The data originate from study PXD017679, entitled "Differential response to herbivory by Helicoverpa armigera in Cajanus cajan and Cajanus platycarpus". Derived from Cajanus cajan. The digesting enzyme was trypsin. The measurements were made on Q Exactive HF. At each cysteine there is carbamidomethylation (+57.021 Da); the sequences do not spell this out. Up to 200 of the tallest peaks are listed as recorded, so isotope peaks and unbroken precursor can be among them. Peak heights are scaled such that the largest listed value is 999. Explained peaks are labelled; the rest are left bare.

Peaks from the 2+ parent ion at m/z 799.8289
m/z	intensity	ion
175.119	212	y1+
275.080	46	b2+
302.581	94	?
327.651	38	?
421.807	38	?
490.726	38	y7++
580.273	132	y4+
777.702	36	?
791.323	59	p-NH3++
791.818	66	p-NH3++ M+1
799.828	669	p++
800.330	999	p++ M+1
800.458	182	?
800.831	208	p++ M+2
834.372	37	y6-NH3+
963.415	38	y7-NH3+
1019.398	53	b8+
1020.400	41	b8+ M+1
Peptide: NCSQEERDEFER
Match confidence: probable, 90%
Modified residues: only the fixed ones | Molecular formula: C62H95N21O27S | Monoisotopic mass: 1597.6427 Da | Explained intensity: 87% | Source protein: Phosphomannomutase (KK1_019007, A0A151TBI5) | Residues: 136-147 | Organism: Cajanus cajan | Order not fixed by the main ion series: N1-C2, S3-E5, E6-D8, E9-E11